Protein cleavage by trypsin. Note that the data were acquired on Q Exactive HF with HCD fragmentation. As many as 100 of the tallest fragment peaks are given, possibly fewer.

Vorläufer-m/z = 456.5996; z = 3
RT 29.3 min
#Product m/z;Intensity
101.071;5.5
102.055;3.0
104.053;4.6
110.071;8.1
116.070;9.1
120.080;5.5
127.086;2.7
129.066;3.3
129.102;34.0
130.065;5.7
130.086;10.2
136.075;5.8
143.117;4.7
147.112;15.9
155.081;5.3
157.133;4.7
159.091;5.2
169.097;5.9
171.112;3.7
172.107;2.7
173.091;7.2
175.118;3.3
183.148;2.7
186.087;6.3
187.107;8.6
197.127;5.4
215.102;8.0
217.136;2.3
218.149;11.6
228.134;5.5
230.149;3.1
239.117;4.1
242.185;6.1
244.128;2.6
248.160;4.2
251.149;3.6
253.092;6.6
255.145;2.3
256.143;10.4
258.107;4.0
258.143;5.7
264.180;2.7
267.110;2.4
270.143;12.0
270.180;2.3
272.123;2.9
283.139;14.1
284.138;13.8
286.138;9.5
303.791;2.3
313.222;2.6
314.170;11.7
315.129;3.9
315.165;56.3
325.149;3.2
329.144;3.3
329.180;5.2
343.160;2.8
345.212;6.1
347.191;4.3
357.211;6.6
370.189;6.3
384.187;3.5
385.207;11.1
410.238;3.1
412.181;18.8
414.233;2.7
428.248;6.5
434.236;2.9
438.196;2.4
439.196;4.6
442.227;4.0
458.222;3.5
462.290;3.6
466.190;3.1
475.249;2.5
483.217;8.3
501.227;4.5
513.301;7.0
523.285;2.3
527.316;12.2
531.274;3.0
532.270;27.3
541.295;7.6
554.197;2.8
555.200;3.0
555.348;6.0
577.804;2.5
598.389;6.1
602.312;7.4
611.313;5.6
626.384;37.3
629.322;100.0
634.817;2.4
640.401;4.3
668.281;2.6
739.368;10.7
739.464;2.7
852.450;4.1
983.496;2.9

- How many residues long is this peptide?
  13 residues long.

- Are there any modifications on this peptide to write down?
  Negative.

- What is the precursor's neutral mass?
  Using (m/z − 1.00728) × 3, the mass is 1366.777 Da.

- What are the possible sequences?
  LKDVVAIPGQEAK
Chance of being right: 0.99
Close rivals: none

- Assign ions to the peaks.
  - y_1, 147.112
- y_2, 218.149
- y_3, 347.191
- y_4, 475.249
- y_5, 532.270
- y_6, 629.322
- y_6^2, 315.165
- b_2, 242.185
- b_3, 357.211
- b_5, 555.348
- b_6, 626.384
- b_7, 739.464
- y_1-18, 129.102
- y_1-17, 130.086
- y_3-18, 329.180
- y_4-17, 458.222
- y_6-18, 611.313
- a_6, 598.389
- internal VVA, 270.180
- internal PGQ, 283.139
- internal DVV, 314.170
- internal GQE, 315.129
- internal QEA, 329.144
- internal DVVA, 385.207
- internal PGQE, 412.181
- internal PGQEA, 483.217
- Q immonium, 101.071
- E immonium, 102.055

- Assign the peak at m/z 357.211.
  m/z 357.211, ion b_3, the first 3 residues (LKD), charge 1+.

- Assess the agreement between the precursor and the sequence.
  The error is -3.7 ppm, given a calculated m/z of 456.6013.